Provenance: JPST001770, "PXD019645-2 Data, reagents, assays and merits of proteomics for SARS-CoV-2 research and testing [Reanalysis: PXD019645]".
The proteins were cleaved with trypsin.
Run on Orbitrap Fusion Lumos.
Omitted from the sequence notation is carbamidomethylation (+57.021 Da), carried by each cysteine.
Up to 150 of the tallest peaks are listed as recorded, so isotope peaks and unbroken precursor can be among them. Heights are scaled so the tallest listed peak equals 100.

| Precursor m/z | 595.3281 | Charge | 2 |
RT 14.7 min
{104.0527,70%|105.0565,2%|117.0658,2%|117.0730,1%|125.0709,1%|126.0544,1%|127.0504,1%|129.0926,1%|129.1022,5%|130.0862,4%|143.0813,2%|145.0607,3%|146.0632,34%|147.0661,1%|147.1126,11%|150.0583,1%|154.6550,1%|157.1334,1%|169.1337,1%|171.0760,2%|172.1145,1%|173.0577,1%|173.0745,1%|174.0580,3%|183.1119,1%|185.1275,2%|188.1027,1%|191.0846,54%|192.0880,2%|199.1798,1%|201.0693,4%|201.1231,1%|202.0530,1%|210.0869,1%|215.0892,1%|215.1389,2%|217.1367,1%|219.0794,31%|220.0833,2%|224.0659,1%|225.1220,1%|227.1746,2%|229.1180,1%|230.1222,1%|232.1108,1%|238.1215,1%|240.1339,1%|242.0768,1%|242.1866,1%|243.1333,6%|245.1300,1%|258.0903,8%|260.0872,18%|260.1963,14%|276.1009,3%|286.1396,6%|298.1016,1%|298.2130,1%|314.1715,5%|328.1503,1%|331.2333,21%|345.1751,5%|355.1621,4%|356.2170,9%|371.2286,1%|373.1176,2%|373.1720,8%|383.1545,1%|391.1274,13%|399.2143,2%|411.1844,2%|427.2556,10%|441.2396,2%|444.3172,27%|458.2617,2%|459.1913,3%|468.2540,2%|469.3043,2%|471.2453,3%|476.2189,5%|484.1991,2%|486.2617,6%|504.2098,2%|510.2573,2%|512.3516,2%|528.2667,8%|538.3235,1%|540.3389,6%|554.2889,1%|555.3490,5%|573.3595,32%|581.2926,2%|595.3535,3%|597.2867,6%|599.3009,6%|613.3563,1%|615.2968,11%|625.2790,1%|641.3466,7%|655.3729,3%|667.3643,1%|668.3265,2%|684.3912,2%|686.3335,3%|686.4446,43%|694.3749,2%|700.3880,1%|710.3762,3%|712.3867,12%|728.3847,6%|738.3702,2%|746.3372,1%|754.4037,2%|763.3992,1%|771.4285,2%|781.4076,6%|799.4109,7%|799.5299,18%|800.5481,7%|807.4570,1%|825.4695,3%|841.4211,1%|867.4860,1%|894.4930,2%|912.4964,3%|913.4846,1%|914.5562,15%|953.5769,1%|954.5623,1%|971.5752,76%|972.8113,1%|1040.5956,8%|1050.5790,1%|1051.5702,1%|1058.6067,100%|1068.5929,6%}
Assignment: MSGDLLELALK
Confidence: very high
PTMs: none
Theoretical neutral mass: 1188.6424 Da
Intensity explained: 75%
Cleavages seen: 10 of 10
Order taken from the database: none
Annotation: 104.05 is imm. M, 105.06 is imm. M M+1, 117.07 is internal SG-CO, 127.05 is internal SG-H2O, 129.10 is y1-H2O+, 130.09 is y1-NH3+, 145.06 is internal SG, 147.11 is y1+, 157.13 is internal LA-CO, 185.13 is internal LA, 191.08 is a2+, 192.09 is a2+ M+1, 199.18 is internal LL-CO, 201.07 is b2-H2O+, 201.12 is internal DL-CO, 215.14 is internal LE-CO, 219.08 is b2+, 220.08 is b2+ M+1, 225.12 is internal LE-H2O, 227.17 is internal LL, 229.12 is internal DL, 242.08 is internal SGD-H2O, 242.19 is y2-H2O+, 243.13 is internal LE, 258.09 is b3-H2O+, 260.09 is internal SGD, 260.20 is y2+, 276.10 is b3+, 286.14 is internal GDL, 298.21 is internal LAL, 314.17 is internal ELA, 331.23 is y3+, 356.22 is internal LLE, 373.12 is b4-H2O+, 373.17 is internal SGDL, 391.13 is b4+, 427.26 is internal LELA, 444.32 is y4+, 469.30 is internal LLEL, 471.25 is internal DLLE, 476.22 is a5+, 504.21 is b5+, 555.35 is y5-H2O+, 573.36 is y5+, 686.44 is y6+, 746.34 is b7+, 799.53 is y7+, 914.56 is y8+, 971.58 is y9+, 1040.60 is y10-H2O+, 1058.61 is y10+